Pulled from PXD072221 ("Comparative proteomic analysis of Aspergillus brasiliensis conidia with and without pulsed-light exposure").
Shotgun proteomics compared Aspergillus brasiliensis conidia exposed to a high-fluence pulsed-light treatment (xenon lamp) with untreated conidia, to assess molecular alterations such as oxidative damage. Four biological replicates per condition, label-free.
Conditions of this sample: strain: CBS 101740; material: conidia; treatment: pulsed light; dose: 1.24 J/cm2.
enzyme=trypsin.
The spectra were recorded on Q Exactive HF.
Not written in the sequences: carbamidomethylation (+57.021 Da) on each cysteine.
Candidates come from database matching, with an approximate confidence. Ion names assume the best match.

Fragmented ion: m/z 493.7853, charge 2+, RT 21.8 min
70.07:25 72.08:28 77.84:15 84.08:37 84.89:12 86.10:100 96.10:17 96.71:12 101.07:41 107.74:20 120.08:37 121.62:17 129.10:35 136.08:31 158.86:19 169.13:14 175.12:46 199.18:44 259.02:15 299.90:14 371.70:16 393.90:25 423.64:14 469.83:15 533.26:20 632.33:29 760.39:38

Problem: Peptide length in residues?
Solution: The peptide has 8 residues.

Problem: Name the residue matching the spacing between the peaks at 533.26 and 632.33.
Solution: The two peaks differ by 99.07; this matches valine (V), residue mass 99.07.

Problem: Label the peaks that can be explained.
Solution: 86.10 immonium L/I, 175.12 y(1), 199.18 a(2), 101.07 immonium Q, 760.39 y(6), 632.33 y(5), 72.08 immonium V, 533.26 y(4), 371.70 y(6)-H2O 2+

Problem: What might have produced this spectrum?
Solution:
1. ILQVTEQR | 95%

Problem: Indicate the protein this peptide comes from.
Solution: DNA damage-binding protein 1 (ASPBRDRAFT_122411, A0A1L9UP73), residues 499 to 506.

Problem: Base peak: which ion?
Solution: The ion immonium L/I accounts for m/z 86.10: the immonium ion of leucine or isoleucine.